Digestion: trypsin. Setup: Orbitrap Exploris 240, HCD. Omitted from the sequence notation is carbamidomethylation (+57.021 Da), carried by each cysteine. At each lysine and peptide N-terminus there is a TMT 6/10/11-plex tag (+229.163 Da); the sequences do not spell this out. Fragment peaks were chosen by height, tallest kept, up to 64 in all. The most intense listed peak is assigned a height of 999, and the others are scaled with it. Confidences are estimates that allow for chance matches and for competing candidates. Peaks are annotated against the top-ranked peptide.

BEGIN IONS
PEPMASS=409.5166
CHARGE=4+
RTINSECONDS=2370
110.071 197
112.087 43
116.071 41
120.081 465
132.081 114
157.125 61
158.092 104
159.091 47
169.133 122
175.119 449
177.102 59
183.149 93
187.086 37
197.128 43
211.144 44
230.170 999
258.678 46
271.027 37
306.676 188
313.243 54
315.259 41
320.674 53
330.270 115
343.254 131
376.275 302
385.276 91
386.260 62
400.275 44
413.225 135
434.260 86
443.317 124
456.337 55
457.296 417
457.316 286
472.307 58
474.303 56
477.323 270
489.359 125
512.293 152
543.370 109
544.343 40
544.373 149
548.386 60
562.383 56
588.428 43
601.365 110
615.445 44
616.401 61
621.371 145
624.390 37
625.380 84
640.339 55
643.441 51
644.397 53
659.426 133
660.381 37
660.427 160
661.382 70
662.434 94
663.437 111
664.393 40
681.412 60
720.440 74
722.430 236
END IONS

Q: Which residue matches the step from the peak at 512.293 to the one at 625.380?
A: The gap is 113.087, which matches leucine or isoleucine (L/I), residue mass 113.084.

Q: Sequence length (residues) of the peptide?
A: A total of 10 residues.

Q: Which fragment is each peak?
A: y1 +R 175.119, y3 +TH 413.225, y4 +V 512.293, y5 +L 625.380, y6 +P 722.430, b1 +L 343.254, b2 +N 457.296, b4(2+) +VK 457.316, b6(2+) +PL 562.383, b8(2+) +VT 662.434, y1-NH3 158.092, a1 315.259, imm. H 110.071, imm. R-NH3 112.087, intact tag 230.170

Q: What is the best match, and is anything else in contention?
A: LNVKPLVTHR
Est. probability: 99%

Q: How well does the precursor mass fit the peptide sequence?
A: The expected m/z is 409.5172, making the error -1.5 ppm.

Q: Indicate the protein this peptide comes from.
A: Sorbitol dehydrogenase (Sord, Q64442), residues 316 to 325.

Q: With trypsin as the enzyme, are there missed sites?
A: Zero.

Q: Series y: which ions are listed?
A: y1, y3, y4, y5 and y6.